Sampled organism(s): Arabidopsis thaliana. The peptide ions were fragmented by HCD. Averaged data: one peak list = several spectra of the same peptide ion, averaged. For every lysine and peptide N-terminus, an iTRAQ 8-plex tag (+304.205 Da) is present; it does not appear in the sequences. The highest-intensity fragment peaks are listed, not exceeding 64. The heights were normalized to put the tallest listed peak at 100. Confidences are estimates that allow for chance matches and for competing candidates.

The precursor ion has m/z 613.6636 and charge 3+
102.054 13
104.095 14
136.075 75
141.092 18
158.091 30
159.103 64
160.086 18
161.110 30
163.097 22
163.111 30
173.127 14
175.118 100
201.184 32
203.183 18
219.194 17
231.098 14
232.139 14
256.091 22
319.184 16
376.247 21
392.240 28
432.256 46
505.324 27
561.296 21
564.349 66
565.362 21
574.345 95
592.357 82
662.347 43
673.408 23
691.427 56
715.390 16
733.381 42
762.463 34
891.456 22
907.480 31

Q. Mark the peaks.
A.
y1 +R	175.12
y2 +G	232.14
y4 +SL	432.26
y5 +E	561.30
y6 +T	662.35
y7 +A	733.38
y9 +SA	891.46
b1 +S	392.24
b2 +L	505.32
b3 +S	592.36
b4 +V	691.43
b5 +A	762.46
y1-NH3	158.09
b3-H2O	574.35
internal TE	231.10
immonium E	102.05

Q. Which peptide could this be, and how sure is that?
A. SLSVAADSAATESLGR (99%)

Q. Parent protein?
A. Adenylosuccinate synthetase, chloroplastic (PURA, Q96529), residues 46 to 61.